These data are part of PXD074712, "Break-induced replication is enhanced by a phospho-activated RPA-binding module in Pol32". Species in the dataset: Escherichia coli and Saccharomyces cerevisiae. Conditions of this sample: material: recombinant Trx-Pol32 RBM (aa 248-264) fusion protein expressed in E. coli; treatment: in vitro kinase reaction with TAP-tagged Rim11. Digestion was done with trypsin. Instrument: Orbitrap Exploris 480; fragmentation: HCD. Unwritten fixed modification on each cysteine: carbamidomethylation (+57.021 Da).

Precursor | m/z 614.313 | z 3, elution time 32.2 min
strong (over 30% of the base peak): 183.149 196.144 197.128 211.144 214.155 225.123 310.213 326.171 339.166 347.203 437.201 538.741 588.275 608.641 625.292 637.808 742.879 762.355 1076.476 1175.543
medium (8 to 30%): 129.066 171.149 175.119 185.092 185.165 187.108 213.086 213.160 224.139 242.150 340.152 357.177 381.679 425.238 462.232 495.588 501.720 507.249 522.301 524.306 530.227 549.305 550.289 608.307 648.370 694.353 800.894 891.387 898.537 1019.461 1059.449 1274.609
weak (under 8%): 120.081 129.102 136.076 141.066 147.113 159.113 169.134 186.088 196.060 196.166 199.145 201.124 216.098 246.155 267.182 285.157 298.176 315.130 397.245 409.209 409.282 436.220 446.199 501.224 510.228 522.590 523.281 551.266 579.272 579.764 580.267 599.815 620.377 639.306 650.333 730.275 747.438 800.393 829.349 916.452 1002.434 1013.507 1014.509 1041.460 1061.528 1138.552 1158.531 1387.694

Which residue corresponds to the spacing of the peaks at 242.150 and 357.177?
The spacing of 115.027 matches aspartate (D), whose residue mass is 115.027.

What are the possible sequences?
QLDPLVVGQEHYDTAR, secure, 99%

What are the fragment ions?
136.076 imm. Y, 171.149 int. VV-CO, 175.119 y1, 183.149 int. PL-CO, 185.092 int. DP-CO, 185.165 int. LV-CO, 186.088 int. GQ, 199.145 int. VV, 211.144 int. PL, 213.086 int. DP, 213.160 int. LV, 214.155 a2, 224.139 b2-H2O, 225.123 b2-NH3, 242.150 b2, 246.155 y2, 285.157 int. VGQ, 310.213 int. PLV, 315.130 int. GQE, 326.171 int. LDP, 339.166 b3-H2O, 340.152 b3-NH3, 347.203 y3, 357.177 b3, 381.679 y6++, 409.282 int. PLVV, 425.238 int. DPLV, 436.220 b4-H2O, 437.201 b4-NH3, 446.199 y7++, 462.232 y4, 495.588 y13+++, 501.224 y8-H2O++, 501.720 y8-NH3++, 510.228 y8++, 530.227 y9-NH3++, 538.741 y9++, 549.305 b5-H2O, 550.289 b5-NH3, 579.272 y10-H2O++, 579.764 y10-NH3++, 580.267 y10-NH3++ isotope, 588.275 y10++, 599.815 b11-H2O++, 608.307 precursor-H2O+++, 608.641 precursor-NH3+++, 625.292 y5, 637.808 y11++, 648.370 b6-H2O, 694.353 y12++, 742.879 y13++, 747.438 b7-H2O, 762.355 y6, 800.393 y14++, 800.894 y14++ isotope, 891.387 y7, 1002.434 y8-NH3, 1019.461 y8, 1059.449 y9-NH3, 1076.476 y9, 1175.543 y10, 1274.609 y11, 1387.694 y12